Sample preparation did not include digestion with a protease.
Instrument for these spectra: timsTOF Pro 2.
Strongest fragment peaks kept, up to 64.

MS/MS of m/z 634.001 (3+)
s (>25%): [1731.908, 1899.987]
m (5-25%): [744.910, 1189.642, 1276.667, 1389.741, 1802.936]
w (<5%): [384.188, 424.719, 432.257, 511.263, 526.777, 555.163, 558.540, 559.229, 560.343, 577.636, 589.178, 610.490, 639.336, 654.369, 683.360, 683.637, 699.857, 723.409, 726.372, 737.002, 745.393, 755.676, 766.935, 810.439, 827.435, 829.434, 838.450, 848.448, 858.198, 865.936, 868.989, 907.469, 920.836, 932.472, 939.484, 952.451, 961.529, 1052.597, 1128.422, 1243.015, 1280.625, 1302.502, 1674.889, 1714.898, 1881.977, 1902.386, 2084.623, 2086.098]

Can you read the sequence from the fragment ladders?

A neutral mass of 1898.981 Da follows from the precursor at m/z 634.001 with charge 3+.

Here is the y series, read from the C-terminus and starting from water plus a proton (19.018):
y 432.257: +413.239 = unidentified residues
y 560.343: +128.086 = K
y 723.409: +163.066 = Y
y 810.439: +87.030 = S
y 939.484: +129.045 = E
y 1189.642: +250.158 = possibly H + L/I (order not shown)
y 1276.667: +87.025 = S
y 1389.741: +113.074 = L/I
y 1674.889: +285.148 = possibly E + R, or V + W (order not shown)
y 1731.908: +57.019 = G
y 1802.936: +71.028 = A
Final y -> MH+: 97.05 = P

In the b series, reading runs from the N-terminus and begins at a proton (1.007):
b 511.263: +510.256 = unidentified residues
b 848.448: +337.185 = unidentified residues
b 961.529: +113.081 = L/I

Across the two ladders, b 848.448 to the complement of y 1189.642: 137.09 = H

Together the steps give PAG(285.148 Da)LSHLESYK(413.239 Da), with each open stretch written as its mass. L = Leu or Ile.

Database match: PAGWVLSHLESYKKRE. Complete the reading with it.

The gap of 285.148 is WV, calculated 285.148.
The gap of 413.239 is KRE, calculated 413.239.
The peptide's calculated mass is 1899.000 Da.

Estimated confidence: confident, 99%
Peaks accounted for:
* 1899.99 = precursor
* 1731.91 = y14
* 1802.94 = y15
* 744.91 = y12++
* 1389.74 = y11
* 1276.67 = y10
* 1189.64 = y9
* 939.48 = y7
* 1674.89 = y13
* 810.44 = y6
* 1052.60 = y8
* 511.26 = b5
* 424.72 = b8++
* 726.37 = b13-NH3++
* 1714.90 = y14-NH3
* 723.41 = y5
* 560.34 = y4
* 432.26 = y3
* 526.78 = y8++
* 961.53 = b9
* 848.45 = b8
* 829.43 = y13-NH3++